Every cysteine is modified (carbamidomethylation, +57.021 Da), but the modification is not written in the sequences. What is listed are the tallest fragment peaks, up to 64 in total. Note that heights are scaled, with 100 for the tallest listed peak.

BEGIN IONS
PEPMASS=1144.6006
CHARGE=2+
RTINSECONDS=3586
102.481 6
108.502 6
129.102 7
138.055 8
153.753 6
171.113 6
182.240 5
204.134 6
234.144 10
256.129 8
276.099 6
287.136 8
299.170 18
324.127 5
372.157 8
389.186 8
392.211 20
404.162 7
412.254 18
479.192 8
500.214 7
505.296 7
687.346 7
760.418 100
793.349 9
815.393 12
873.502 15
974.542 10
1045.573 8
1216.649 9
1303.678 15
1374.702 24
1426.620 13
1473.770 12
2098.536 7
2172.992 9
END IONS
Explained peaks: y1-H2O = 129.10 | b2 = 171.11 | y2 = 234.14 | internal-PSA = 256.13 | internal-M[+15.9949]Q = 276.10 | b3 = 299.17 | internal-QLM[+15.9949] = 389.19 | y4 = 392.21 | b4 = 412.25 | y5 = 505.30 | b6 = 687.35 | y8 = 760.42 | b7 = 815.39 | y9 = 873.50 | y10 = 974.54 | y11 = 1045.57 | y13 = 1216.65 | y14 = 1303.68 | y15 = 1374.70 | y16 = 1473.77
Match: AVQLM[+15.9949]QQVASNGATLPSALSASK
Conf.: almost certain, 99%
Calculated monoisotopic mass: 2287.1842 Da
Precursor mass error: +1.1 ppm
Share of listed intensity explained: 73%
Cleavages seen: 15 of 22
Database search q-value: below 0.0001
Protein match: BAR/IMD domain-containing adapter protein 2 (BAIAP2, Q9UQB8)
Position in protein: 240-262

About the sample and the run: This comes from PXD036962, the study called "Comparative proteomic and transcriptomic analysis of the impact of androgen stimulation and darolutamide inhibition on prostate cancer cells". Biological source: Homo sapiens. Recorded for this sample: strain: VCaP; material: prostate cancer cell line. The protease here was trypsin. How were the spectra acquired? On Q Exactive Plus, using HCD.